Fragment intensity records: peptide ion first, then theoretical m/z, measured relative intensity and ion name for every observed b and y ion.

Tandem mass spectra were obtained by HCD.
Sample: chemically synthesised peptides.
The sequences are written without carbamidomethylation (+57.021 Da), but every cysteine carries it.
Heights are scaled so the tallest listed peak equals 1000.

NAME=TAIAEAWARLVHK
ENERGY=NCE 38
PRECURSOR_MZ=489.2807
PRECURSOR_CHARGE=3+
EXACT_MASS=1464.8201
147.11; 1000 = y1
173.09; 673 = b2
284.17; 349 = y2
490.79; 123 = y8(2+)
555.31; 147 = y9(2+)
590.83; 277 = y10(2+)
591.84; 87 = b11(2+)
647.37; 130 = y11(2+)
723.46; 124 = y6
909.54; 148 = y7
980.58; 171 = y8
//

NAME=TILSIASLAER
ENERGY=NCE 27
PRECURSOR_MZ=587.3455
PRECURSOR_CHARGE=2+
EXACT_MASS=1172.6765
175.12; 36 = y1
215.14; 678 = b2
304.16; 30 = y2
328.22; 147 = b3
375.20; 88 = y3
380.22; 37 = y7(2+)
415.26; 90 = b4
423.74; 6 = y8(2+)
480.28; 70 = y9(2+)
488.28; 67 = y4
528.34; 18 = b5
536.82; 5 = y10(2+)
575.31; 288 = y5
599.38; 13 = b6
646.35; 663 = y6
686.41; 5 = b7
759.44; 272 = y7
846.47; 712 = y8
959.55; 1000 = y9
1072.64; 6 = y10
//

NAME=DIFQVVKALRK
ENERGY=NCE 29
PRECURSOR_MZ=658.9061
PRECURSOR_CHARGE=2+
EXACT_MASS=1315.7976
147.11; 145 = y1
229.12; 363 = b2
303.21; 89 = y2
376.19; 226 = b3
416.30; 73 = y3
471.32; 204 = y8(2+)
487.34; 384 = y4
504.25; 318 = b4
544.85; 1000 = y9(2+)
585.85; 241 = b10(2+)
601.39; 301 = y10(2+)
603.31; 337 = b5
615.43; 543 = y5
714.50; 944 = y6
813.57; 707 = y7
901.51; 68 = b8
941.63; 459 = y8
1088.69; 332 = y9
//

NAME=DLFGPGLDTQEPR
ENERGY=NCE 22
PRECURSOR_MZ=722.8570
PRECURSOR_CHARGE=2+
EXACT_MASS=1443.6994
175.12; 10 = y1
229.12; 290 = b2
272.17; 195 = y2
376.19; 166 = b3
401.21; 66 = y3
433.21; 227 = b4
506.76; 719 = y9(2+)
529.27; 40 = y4
530.26; 18 = b5
535.27; 812 = y10(2+)
608.80; 1000 = y11(2+)
630.32; 122 = y5
665.34; 32 = y12(2+)
700.37; 135 = b7
745.35; 313 = y6
815.39; 28 = b8
858.43; 119 = y7
915.45; 75 = y8
916.44; 36 = b9
1012.51; 537 = y9
1044.50; 21 = b10
1069.53; 499 = y10
1173.54; 57 = b11
1216.60; 68 = y11
//

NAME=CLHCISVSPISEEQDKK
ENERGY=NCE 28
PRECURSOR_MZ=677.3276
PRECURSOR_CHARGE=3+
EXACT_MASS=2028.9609
147.11; 73 = y1
274.12; 51 = b2
275.21; 235 = y2
342.65; 17 = b5(2+)
386.17; 99 = b6(2+)
388.69; 17 = y6(2+)
390.23; 32 = y3
411.18; 163 = b3
432.21; 127 = y7(2+)
435.70; 47 = b7(2+)
479.22; 243 = b8(2+)
488.75; 16 = y8(2+)
518.29; 43 = y4
527.74; 245 = b9(2+)
537.28; 895 = y9(2+)
571.21; 93 = b4
580.79; 425 = y10(2+)
584.29; 16 = b10(2+)
630.33; 18 = y11(2+)
647.34; 116 = y5
673.84; 74 = y12(2+)
684.30; 232 = b5
730.39; 59 = y13(2+)
771.33; 257 = b6
776.38; 168 = y6
810.40; 123 = y14(2+)
863.41; 1000 = y7
870.40; 188 = b7
878.39; 19 = b15(2+)
878.93; 239 = y15(2+)
957.43; 493 = b8
976.49; 254 = y8
1073.55; 596 = y9
1160.58; 161 = y10
1167.56; 41 = b10
1259.65; 14 = y11
1346.68; 15 = y12
//

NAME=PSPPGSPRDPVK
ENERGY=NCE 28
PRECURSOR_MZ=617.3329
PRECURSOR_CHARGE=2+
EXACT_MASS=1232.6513
147.11; 17 = y1
185.09; 26 = b2
343.23; 75 = y3
428.24; 5 = y8(2+)
476.76; 50 = y9(2+)
525.29; 1000 = y10(2+)
544.28; 6 = b11(2+)
568.81; 82 = y11(2+)
711.41; 15 = y6
798.45; 4 = y7
855.47; 18 = y8
891.43; 48 = b9
952.52; 110 = y9
1049.57; 53 = y10
1087.55; 12 = b11
1136.61; 15 = y11
//

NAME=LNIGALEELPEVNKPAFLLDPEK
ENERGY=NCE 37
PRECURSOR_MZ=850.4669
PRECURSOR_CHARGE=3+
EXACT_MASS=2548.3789
147.11; 104 = y1
228.13; 1000 = b2
276.16; 70 = y2
341.22; 37 = b3
373.21; 688 = y3
398.24; 16 = b4
469.28; 45 = b5
488.24; 122 = y4
515.28; 11 = y9(2+)
601.32; 57 = y5
636.35; 8 = y11(2+)
685.89; 15 = y12(2+)
714.40; 50 = y6
798.94; 138 = y14(2+)
855.48; 44 = y15(2+)
861.47; 45 = y7
932.51; 24 = y8
984.52; 10 = y17(2+)
1029.56; 330 = y9
1031.58; 38 = b19(2+)
1105.09; 11 = y20(2+)
1157.66; 58 = y10
1271.70; 80 = y11
1370.77; 35 = y12
1499.81; 11 = y13
1596.86; 145 = y14
1709.95; 10 = y15
//